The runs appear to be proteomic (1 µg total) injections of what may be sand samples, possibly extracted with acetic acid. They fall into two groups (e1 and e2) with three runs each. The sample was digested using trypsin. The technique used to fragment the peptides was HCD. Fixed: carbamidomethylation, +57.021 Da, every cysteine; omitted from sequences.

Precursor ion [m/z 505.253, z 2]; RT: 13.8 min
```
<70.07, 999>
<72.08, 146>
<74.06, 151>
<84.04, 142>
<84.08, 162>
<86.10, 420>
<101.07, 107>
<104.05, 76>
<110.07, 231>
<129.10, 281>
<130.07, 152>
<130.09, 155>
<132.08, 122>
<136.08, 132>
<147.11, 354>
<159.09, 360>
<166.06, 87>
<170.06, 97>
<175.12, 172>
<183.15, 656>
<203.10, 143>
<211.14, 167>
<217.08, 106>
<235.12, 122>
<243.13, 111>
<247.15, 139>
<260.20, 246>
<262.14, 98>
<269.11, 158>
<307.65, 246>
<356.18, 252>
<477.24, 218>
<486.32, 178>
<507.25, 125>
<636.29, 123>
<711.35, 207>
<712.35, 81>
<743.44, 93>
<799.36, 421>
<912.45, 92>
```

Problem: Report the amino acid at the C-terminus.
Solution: Arginine, symbol R.

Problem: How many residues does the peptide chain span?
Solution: 9 amino acid residues.

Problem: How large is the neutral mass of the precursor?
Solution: The neutral mass is 1008.491 Da, from (m/z − 1.00728) × 2.

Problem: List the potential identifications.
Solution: PIYEASSSR
Certainty: 0.99

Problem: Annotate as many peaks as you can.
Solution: 70.07 is imm. P, 183.15 is a(2)+, 799.36 is y(7)+, 86.10 is imm. L/I, 175.12 is y(1)+, 211.14 is b(2)+, 84.04 is imm. E-H2O, 136.08 is imm. Y, 507.25 is y(5)+, 636.29 is y(6)+, 912.45 is y(8)+